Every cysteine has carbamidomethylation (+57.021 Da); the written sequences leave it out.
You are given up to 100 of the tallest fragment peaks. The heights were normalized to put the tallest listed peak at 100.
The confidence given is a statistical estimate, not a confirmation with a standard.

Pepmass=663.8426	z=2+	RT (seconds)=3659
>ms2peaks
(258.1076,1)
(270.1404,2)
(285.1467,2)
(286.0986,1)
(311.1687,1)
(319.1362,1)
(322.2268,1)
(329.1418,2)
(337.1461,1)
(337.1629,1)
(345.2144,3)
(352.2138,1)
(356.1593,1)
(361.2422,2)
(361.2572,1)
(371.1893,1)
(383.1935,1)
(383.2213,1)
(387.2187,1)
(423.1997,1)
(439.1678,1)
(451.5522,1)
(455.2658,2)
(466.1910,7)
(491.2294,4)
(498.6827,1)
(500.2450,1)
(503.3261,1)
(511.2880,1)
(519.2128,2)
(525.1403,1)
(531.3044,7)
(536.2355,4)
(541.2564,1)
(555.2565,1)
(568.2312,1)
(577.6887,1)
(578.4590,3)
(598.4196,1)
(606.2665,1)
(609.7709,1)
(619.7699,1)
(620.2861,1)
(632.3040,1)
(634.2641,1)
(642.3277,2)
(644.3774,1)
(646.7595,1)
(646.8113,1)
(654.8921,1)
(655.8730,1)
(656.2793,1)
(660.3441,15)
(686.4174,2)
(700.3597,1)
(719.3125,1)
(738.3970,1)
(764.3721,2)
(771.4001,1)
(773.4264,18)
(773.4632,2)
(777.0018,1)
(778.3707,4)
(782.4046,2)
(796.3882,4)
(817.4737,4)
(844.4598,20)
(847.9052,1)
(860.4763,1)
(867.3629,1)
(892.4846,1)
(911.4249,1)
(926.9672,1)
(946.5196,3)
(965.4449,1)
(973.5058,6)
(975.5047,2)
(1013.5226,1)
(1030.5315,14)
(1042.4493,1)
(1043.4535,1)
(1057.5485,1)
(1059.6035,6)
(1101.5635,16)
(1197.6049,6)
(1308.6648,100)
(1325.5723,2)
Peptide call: QPAGEALEWIGR (confidence 99%)
PTMs: none
Chemical formula: C59H91N17O18
Calculated monoisotopic mass: 1325.6728 Da
Error: -1.6 ppm
Explained intensity: 37%
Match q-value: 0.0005
Annotation:
844.4598: y7
773.4264: y6
1101.5635: y10
660.3441: y5
1030.5315: y9
531.3044: y4
466.1910: b5-NH3
973.5058: y8
796.3882: b8
778.3707: b8-H2O
329.1418: int. AGEA
642.3277: y5-H2O
500.2450: int. ALEW
371.1893: int. GEAL
258.1076: int. AGE
337.1461: b4-NH3
387.2187: y6 2+
965.4449: b9-NH3

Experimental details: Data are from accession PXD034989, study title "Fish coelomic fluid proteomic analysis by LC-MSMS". Digestion: trypsin. Tandem mass spectra were obtained on timsTOF Pro.